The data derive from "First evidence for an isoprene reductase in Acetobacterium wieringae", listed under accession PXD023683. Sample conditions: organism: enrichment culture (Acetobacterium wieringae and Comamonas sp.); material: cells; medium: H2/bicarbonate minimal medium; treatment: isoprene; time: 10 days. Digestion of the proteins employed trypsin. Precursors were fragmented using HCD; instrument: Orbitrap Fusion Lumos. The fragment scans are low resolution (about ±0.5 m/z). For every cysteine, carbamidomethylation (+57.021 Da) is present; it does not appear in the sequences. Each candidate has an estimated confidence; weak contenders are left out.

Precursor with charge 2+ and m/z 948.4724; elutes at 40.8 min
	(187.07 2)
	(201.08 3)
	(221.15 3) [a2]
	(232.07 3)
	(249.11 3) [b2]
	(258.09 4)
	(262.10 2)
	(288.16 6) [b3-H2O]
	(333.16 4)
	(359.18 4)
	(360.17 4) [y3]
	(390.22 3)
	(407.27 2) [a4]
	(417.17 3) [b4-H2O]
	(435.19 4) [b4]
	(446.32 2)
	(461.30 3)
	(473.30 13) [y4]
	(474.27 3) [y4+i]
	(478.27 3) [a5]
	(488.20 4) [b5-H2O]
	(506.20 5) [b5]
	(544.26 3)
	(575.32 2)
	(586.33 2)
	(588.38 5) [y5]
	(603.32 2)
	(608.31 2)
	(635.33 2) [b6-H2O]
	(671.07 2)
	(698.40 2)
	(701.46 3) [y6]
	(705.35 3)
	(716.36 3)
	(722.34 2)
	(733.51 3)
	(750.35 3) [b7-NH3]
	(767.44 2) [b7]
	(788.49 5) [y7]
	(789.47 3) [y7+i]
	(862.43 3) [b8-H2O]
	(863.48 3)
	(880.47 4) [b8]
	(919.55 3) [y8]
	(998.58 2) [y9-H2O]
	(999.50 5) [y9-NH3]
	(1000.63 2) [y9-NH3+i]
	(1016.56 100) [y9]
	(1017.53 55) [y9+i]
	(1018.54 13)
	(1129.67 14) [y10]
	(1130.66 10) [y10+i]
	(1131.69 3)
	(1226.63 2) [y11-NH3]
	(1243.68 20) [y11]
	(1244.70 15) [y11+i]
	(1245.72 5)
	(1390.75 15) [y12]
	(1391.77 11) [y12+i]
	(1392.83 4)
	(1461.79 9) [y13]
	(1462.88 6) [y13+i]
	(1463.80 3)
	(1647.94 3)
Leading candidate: FTGEAFNLPMSLDLQGR
Certainty: 99%
Mods: none
Chemical formula: C84H130N22O26S
Calculated monoisotopic mass: 1894.9247 Da
Precursor mass error: +2.9 ppm
Explained intensity: 80%
Cleavages seen: 12 of 16
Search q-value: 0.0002
Order taken from the database: F1-T2, G3-E4, Q15-R17